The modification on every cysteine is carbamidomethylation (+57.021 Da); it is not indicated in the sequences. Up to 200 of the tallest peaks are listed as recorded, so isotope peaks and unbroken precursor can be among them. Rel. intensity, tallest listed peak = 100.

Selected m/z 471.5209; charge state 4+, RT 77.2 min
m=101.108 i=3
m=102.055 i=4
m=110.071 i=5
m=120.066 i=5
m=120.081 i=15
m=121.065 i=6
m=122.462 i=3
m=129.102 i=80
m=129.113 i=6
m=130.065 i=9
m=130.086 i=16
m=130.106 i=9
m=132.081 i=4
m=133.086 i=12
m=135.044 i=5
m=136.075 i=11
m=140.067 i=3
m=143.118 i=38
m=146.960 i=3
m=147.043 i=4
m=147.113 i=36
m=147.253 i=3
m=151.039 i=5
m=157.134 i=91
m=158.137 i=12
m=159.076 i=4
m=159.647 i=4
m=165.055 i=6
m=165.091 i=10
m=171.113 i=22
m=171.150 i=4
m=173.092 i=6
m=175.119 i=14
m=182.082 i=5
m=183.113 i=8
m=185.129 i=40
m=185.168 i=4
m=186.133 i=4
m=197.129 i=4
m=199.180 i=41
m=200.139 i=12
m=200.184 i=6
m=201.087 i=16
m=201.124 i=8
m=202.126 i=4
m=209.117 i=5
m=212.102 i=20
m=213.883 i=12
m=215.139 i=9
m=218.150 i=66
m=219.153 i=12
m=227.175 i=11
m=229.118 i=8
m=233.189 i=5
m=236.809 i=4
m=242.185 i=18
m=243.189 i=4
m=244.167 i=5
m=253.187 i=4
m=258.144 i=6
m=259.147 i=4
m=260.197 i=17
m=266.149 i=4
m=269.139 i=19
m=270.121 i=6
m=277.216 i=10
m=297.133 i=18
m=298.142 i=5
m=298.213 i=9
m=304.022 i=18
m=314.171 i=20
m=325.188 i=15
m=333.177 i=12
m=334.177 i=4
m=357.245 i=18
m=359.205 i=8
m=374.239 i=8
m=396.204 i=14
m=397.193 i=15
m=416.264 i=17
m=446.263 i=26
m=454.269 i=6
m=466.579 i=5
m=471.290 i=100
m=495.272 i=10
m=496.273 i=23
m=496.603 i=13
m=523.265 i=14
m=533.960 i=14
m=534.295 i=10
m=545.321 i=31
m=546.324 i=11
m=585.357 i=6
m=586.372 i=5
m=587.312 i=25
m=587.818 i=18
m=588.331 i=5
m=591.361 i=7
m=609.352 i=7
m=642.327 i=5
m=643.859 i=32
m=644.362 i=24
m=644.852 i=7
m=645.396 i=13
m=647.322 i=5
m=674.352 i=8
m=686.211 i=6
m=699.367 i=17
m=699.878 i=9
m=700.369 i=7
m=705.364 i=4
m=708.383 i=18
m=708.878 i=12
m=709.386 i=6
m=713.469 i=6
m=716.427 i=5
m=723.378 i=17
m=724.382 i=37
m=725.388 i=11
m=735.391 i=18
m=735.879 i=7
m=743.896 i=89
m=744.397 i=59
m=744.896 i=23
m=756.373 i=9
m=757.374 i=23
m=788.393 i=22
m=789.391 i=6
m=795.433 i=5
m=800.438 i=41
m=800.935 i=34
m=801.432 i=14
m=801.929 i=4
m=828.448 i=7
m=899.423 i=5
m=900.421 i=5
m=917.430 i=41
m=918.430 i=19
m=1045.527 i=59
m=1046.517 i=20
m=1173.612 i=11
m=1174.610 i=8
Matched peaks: 101.108 imm. K, 102.055 imm. E, 129.113 imm. R, 143.118 a2, 171.113 b2, 175.119 y1, 298.213 int AII, 314.171 int IAE, 416.264 y3, 496.273 y12^3, 496.603 y12^3 13C, 523.265 y8^2, 533.960 y13^3, 534.295 y13^3 13C, 587.312 y9^2, 587.818 y9^2 13C, 643.859 y10^2, 644.362 y10^2 13C, 674.352 y5, 699.367 y11-H2O^2, 699.878 y11-NH3^2, 708.383 y11^2, 708.878 y11^2 13C, 709.386 y11^2 13C2, 735.391 y12-NH3^2, 743.896 y12^2, 744.397 y12^2 13C, 744.896 y12^2 13C2, 788.393 y6, 789.391 y6 13C, 800.438 y13^2, 800.935 y13^2 13C, 801.432 y13^2 13C2, 801.929 y13^2 13C3, 899.423 y7-H2O, 900.421 y7-H2O 13C, 917.430 y7, 918.430 y7 13C, 1045.527 y8, 1173.612 y9, 1174.610 y9 13C
Candidate sequences:
- VAIIAELKKENEELQR (very strong)
Modifications: none; Chemical formula: C82H143N23O27; Monoisotopic mass: 1882.0524 Da; Explained intensity: 39%; Cleavages seen: 12 of 15; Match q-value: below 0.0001; Source protein: Elongation factor Ts (tsf, A0AAI8QG51); Protein's organism: Helicobacter cinaedi; Residues the ladder does not order: V1-A2, L14-Q15

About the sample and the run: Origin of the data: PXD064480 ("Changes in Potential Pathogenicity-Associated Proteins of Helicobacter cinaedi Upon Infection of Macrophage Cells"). The sample material stems from Helicobacter cinaedi CCUG 18818 = ATCC BAA-847. Sample details: strain: ATCC BAA-847. Protease: trypsin. Instrument: Q Exactive HF.